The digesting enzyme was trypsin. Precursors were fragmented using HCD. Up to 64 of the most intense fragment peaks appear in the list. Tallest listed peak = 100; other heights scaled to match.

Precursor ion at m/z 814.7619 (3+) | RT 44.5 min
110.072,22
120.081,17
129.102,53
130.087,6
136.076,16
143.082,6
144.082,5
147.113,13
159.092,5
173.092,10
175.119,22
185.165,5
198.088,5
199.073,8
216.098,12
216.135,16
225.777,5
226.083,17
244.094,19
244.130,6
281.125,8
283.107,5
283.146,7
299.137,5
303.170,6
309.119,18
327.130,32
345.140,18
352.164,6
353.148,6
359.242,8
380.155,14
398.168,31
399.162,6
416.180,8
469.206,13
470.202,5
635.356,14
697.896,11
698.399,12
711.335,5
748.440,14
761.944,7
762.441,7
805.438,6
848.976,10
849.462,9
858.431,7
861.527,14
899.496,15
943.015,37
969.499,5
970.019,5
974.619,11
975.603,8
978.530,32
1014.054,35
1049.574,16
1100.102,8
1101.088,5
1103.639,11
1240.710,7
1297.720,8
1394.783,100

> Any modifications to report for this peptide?
No reportable modification.

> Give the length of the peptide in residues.
Residues: 23.

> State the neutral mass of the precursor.
By the relation M = (m/z − 1.00728) × 3, M is 2441.264 Da.

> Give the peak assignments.
* 175.119 = y1 +R
* 359.242 = y3 +AL
* 635.356 = y5 +FE
* 748.440 = y6 +L
* 861.527 = y7 +L
* 974.619 = y8 +L
* 1103.639 = y9 +E
* 1240.710 = y10 +H
* 1297.720 = y11 +G
* 1394.783 = y12 +P
* 697.896 = y12^2
* 761.944 = y13^2 +K
* 848.976 = y15^2 +SS
* 899.496 = y16^2 +T
* 943.015 = y17^2 +S
* 978.530 = y18^2 +A
* 1014.054 = y19^2 +A
* 1049.574 = y20^2 +A
* 1100.102 = y21^2 +T
* 244.094 = b2 +EN
* 345.140 = b3 +T
* 416.180 = b4 +A
* 970.019 = y18-17^2
* 226.083 = b2-18
* 327.130 = b3-18
* 398.168 = b4-18
* 469.206 = b5-18
* 969.499 = b19-17^2
* 216.098 = a2
* 143.082 = internal AA
* 173.092 = internal TA
* 216.135 = internal SK
* 244.130 = internal TAA
* 303.170 = internal SSK
* 110.072 = H immonium
* 120.081 = F immonium
* 698.399 = y12^2 isotope
* 762.441 = y13^2 isotope

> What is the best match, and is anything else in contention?
1. ENTAAASTSSKPGHELLLFEALR [0.99]

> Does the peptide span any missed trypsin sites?
Missed cleavages: none.

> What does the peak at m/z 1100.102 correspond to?
m/z 1100.102 = y21^2; the last 21 residues (TAAASTSSKPGHELLLFEALR), charge 2+.

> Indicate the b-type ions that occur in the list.
b2, b3 and b4.

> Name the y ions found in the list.
y1, y3, y5, y6, y7, y8, y9, y10, y11, y12, y13, y15, y16, y17, y18, y19, y20 and y21.